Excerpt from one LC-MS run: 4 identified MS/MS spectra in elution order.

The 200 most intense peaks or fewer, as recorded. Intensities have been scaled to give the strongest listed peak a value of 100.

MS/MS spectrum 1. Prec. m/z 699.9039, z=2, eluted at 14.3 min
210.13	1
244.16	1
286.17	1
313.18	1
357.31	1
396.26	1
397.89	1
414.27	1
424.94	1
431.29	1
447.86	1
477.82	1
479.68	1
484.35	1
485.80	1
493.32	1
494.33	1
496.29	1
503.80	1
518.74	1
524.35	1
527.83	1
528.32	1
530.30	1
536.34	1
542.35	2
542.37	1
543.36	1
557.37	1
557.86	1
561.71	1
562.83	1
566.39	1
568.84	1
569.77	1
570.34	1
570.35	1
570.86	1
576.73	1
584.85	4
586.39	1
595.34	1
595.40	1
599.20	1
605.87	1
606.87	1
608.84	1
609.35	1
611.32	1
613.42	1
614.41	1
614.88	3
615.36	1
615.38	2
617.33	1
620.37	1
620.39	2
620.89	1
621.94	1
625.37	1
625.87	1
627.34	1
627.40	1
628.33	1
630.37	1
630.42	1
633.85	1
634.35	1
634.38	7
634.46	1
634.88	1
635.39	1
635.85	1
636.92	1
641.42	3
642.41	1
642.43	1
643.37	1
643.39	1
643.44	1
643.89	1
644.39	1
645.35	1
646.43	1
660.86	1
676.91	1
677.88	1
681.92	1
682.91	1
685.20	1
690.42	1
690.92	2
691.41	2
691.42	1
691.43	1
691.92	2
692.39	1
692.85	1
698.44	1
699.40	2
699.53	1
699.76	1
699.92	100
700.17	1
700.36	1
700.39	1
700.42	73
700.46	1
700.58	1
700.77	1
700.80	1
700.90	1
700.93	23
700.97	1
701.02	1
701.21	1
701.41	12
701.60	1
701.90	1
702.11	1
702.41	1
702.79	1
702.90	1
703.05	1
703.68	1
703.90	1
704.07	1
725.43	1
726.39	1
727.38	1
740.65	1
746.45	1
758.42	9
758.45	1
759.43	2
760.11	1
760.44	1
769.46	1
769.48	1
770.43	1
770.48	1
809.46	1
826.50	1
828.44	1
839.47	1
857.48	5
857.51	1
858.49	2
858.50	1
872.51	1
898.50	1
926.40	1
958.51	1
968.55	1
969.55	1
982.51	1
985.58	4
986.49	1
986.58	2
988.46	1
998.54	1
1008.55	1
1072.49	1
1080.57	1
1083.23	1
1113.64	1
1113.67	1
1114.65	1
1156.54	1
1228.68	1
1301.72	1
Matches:
#1 GLDKKVGAERNVL | 99%
Peaks accounted for: b3 = 286.17; b4-H2O = 396.26; b4 = 414.27; b5-H2O = 524.35; b10(2+) = 527.83; b5 = 542.35; y10(2+) = 557.37; b11(2+) = 584.85; y11-H2O(2+) = 605.87; y11(2+) = 614.88; y5 = 630.37; b12(2+) = 634.38; b6 = 641.42; b6 isotope = 642.41; precursor-H2O(2+) = 690.92; y7 = 758.42; b8 = 769.46; y8-H2O = 839.47; y8 = 857.48; b9 = 898.50; y9-NH3 = 968.55; y9 = 985.58; y9 isotope = 986.49; y10 = 1113.67; y10 isotope = 1114.65; y11 = 1228.68

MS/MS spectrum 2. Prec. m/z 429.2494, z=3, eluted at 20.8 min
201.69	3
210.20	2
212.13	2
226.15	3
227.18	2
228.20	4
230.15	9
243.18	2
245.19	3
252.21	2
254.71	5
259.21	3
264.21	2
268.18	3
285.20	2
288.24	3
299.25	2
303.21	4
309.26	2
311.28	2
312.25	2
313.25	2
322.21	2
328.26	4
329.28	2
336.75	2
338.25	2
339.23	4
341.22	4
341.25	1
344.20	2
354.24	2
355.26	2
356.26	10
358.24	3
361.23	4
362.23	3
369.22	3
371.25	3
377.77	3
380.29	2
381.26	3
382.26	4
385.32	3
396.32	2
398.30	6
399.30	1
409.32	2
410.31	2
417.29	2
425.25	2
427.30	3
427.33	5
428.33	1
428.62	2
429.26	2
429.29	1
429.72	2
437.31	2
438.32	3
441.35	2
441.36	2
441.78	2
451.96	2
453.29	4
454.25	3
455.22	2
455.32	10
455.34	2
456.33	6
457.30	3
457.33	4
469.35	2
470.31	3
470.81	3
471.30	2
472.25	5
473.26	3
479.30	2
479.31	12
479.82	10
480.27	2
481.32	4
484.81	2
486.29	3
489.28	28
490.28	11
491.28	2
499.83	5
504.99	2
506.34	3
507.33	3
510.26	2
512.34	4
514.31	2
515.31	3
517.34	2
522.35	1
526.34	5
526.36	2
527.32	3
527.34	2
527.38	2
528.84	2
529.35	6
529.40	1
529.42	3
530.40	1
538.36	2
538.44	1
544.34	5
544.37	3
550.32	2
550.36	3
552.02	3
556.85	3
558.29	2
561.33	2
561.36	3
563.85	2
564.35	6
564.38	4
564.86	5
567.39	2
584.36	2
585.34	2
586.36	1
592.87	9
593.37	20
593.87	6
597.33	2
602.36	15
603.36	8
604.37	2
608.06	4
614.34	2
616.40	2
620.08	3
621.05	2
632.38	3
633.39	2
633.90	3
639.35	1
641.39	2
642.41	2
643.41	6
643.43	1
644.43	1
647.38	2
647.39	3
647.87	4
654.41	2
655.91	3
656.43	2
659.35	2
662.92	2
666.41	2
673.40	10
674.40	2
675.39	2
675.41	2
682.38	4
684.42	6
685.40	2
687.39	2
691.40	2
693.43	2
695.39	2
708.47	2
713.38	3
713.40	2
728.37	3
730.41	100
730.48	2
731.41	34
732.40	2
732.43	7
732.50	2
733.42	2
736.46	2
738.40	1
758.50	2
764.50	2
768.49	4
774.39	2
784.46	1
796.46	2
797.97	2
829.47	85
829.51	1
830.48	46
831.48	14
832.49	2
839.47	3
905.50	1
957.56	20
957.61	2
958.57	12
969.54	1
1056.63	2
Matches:
#1 TGAVKVGAIQRW | 99%
Peaks accounted for: b3 = 230.15; y2 = 361.23; y8(2+) = 479.31; y3 = 489.28; y3 isotope = 490.28; y11(2+) = 592.87; y4 = 602.36; y4 isotope = 603.36; y5 = 673.40; y5 isotope = 674.40; b8 = 684.42; b8 isotope = 685.40; y6 = 730.41; y7 = 829.47; y8 = 957.56

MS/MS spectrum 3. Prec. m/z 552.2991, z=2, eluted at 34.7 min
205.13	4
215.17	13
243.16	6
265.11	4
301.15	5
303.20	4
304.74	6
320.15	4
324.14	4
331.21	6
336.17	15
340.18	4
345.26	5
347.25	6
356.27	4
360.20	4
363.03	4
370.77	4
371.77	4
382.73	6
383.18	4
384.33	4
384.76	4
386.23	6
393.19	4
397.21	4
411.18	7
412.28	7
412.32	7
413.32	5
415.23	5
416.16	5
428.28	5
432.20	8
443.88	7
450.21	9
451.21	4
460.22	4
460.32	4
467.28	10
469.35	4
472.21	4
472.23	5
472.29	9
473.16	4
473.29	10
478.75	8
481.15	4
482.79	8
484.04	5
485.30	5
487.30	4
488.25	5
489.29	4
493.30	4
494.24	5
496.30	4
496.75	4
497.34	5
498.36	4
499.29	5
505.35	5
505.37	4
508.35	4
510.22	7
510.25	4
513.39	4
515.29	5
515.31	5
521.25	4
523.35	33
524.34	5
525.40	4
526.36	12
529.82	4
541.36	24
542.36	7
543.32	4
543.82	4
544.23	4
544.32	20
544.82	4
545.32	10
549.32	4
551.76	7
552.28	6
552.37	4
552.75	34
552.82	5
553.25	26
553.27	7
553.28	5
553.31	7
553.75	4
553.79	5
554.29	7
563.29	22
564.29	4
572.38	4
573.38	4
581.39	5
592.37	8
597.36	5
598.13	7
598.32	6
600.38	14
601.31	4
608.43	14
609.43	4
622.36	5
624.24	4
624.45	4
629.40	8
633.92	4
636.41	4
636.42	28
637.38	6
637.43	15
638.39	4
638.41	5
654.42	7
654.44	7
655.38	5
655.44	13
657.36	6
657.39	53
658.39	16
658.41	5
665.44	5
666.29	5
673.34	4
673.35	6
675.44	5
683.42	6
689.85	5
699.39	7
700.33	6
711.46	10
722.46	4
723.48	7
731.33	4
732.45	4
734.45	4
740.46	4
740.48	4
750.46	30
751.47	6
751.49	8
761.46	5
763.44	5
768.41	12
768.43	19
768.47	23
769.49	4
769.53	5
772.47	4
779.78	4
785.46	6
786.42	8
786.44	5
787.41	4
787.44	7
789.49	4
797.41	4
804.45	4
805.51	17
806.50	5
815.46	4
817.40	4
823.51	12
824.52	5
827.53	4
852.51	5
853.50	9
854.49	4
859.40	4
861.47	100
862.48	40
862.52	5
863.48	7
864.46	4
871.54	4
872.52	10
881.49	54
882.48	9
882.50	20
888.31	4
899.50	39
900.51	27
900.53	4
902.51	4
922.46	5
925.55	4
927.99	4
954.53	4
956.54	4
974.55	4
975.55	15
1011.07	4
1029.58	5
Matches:
#1 EIGKIIGGMW | 99%
Peaks accounted for: y1 = 205.13; a2 = 215.17; b2 = 243.16; y2 = 336.17; y3 = 393.19; b4-NH3 = 411.18; b4 = 428.28; y4 = 450.21; b5-H2O = 523.35; b5 = 541.36; b5 isotope = 542.36; y5 = 563.29; y5 isotope = 564.29; b6-H2O = 636.42; b6 = 654.42; b7 = 711.46; b8-H2O = 750.46; b8 = 768.47; b8 isotope = 769.49; y7 = 804.45; y8 = 861.47; y8 isotope = 862.48; b9-H2O = 881.49; b9 = 899.50; b9 isotope = 900.51; y9 = 974.55

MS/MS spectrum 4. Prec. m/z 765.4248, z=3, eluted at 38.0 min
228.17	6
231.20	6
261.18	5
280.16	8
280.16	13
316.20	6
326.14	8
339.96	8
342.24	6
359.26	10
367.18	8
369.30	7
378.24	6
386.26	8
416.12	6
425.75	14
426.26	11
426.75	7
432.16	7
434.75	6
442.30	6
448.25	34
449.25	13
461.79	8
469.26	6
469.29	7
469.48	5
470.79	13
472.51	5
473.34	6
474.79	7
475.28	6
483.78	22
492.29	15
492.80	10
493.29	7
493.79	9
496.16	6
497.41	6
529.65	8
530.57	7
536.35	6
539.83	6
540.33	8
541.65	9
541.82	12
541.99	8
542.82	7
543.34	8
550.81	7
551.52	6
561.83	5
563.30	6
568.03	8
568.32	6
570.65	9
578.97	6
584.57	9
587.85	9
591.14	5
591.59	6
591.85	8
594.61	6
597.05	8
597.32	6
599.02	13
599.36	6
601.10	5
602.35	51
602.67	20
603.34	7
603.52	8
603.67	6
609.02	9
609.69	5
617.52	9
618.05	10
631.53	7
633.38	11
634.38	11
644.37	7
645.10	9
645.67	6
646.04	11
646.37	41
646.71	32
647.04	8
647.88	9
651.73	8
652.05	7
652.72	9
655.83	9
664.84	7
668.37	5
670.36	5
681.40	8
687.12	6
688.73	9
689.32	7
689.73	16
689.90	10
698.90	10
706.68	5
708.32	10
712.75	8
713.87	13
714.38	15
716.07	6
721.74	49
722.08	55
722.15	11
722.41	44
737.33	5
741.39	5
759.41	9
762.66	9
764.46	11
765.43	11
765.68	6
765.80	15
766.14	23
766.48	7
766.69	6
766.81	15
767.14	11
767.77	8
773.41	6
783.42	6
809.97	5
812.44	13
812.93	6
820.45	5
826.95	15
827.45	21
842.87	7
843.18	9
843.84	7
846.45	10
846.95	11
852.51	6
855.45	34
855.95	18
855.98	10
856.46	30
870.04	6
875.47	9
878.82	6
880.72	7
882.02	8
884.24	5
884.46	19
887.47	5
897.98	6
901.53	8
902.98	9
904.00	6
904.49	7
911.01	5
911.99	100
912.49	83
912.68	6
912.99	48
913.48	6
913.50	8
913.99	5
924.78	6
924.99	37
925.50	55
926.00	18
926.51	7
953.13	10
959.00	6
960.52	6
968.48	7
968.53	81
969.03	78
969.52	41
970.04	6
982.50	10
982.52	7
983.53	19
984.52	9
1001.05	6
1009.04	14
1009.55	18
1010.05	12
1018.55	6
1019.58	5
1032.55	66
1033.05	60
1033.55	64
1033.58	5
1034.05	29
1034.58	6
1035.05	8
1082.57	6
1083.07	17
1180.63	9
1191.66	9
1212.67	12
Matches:
#1 NERVGNLTVVGKEPESILQVL | 99%
Peaks accounted for: y2 = 231.20; y3 = 359.26; b9(2+) = 492.29; b10(2+) or b15(3+) = 541.82; b11(2+) or b16(3+) = 570.65; b12(2+) = 634.38; b18(3+) = 646.37; b6 = 670.36; b13(2+) = 698.90; b20(3+) = 722.08; b16(2+) = 855.45; b8 = 884.46; b17(2+) = 911.99; b18(2+) = 968.53; b9 = 983.53; b9 isotope = 984.52; y9-H2O = 1009.55; b19(2+) = 1032.55; b10 = 1082.57; y11 = 1212.67

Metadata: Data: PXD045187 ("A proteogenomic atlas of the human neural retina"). Material from Homo sapiens was analysed. Conditions of this sample: material: neural retina; clinical group: healthy (no visual impairment). Peptides were generated by digestion with chymotrypsin. Mass spectrometer used: timsTOF Pro 2. The fragment scans are low resolution (about ±0.5 m/z).